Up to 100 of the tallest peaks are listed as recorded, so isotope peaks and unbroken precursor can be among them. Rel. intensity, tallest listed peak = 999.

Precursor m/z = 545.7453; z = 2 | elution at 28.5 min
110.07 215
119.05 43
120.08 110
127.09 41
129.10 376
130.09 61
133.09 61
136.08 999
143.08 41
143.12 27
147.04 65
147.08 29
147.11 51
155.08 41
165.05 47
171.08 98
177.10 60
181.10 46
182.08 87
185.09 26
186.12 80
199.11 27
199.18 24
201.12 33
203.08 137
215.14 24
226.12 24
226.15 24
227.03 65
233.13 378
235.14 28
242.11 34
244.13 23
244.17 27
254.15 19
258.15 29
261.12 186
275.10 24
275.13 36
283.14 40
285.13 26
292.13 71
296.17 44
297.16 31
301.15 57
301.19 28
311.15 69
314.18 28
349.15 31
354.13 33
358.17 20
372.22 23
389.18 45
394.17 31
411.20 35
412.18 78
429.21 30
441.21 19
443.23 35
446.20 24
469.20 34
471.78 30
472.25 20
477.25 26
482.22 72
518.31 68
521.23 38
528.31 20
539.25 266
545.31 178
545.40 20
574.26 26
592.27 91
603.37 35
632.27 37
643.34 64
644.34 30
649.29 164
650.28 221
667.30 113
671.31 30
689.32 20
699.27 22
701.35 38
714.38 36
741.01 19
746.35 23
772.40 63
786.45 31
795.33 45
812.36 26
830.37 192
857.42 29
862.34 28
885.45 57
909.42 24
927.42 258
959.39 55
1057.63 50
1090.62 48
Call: YPYQGKDGY
Reliability: 99%
Mass error: -0.6 ppm
Matched intensity: 49%
Bond coverage: 7 of 8
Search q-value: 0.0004
Source protein: Pro-cathepsin H (CTSH, P09668)
Location: 205-213
Taxon: Homo sapiens
Neutral mass: 1089.476 Da
Order not shown by the fragments: D7-G8
Interpreted peaks: Imm-Y (136.08); y1 (182.08); int. GK (186.12); a2 (233.13); int. KD (244.13); b2 (261.12); int. YQ (292.13); int. GKD (301.15); int. QGK (314.18); int. YQG (349.15); y3 (354.13); int. GKDG (358.17); int. PYQ (389.18); int. QGKD (429.21); b8-H2O^2 (446.20); int. YQGK (477.25); y4 (482.22); y5-H2O (521.23); y5 (539.25); y6-H2O (649.29); y6-NH3 (650.28); y6 (667.30); int. PYQGKD (689.32); y7-H2O (812.36); y7 (830.37); b8 (909.42); y8 (927.42)

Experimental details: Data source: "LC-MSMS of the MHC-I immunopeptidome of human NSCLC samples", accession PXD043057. The sample originates from Homo sapiens. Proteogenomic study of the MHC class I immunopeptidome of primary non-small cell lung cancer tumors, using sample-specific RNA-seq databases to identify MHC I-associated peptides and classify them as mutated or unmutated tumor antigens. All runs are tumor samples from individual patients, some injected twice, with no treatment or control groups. Recorded for this sample: material: lung tumor tissue; clinical group: non-small cell lung carcinoma; extract: MHC class I immunoprecipitation (W6/32), eluted peptides. A protease was not used on the sample before the peptides were measured. The measurements were made on orbitrap.